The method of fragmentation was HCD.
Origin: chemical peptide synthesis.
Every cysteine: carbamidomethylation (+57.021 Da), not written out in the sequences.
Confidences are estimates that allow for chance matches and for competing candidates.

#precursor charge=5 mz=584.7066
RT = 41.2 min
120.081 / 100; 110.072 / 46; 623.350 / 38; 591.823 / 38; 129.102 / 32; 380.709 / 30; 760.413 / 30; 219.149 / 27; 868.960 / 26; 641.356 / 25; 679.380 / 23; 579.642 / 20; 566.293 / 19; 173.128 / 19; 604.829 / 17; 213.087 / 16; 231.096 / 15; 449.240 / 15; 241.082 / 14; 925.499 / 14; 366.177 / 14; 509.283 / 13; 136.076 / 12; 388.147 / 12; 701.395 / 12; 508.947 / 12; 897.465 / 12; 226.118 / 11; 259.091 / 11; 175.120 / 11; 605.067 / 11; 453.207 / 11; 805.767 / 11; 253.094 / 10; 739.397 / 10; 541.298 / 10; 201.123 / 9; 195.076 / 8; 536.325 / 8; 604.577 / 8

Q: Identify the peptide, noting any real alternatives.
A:
1. EEFVSIDHLLPDDKVTALHHSVYVR 0.99

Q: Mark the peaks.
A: 175.120 [y1] | 536.325 [y4] | 623.350 [y5] | 760.413 [y6] | 380.709 [y6^2] | 897.465 [y7] | 449.240 [y7^2] | 541.298 [y9^2] | 591.823 [y10^2] | 641.356 [y11^2] | 508.947 [y13^3] | 868.960 [y15^2] | 579.642 [y15^3] | 925.499 [y16^2] | 805.767 [y21^3] | 259.091 [b2] | 241.082 [b2-H2O] | 388.147 [b3-H2O] | 231.096 [a2] | 173.128 [int(SI-CO)] | 201.123 [int(SI)] | 213.087 [int(PD)] | 253.094 [int(DH)] | 366.177 [int(IDH)] | 453.207 [int(SIDH)] | 110.072 [Imm-H] | 120.081 [Imm-F] | 136.076 [Imm-Y] | 509.283 [y13^3 13C]

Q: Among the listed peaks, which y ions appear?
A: y1, y4, y5, y6, y7, y9, y10, y11, y13, y15, y16 and y21.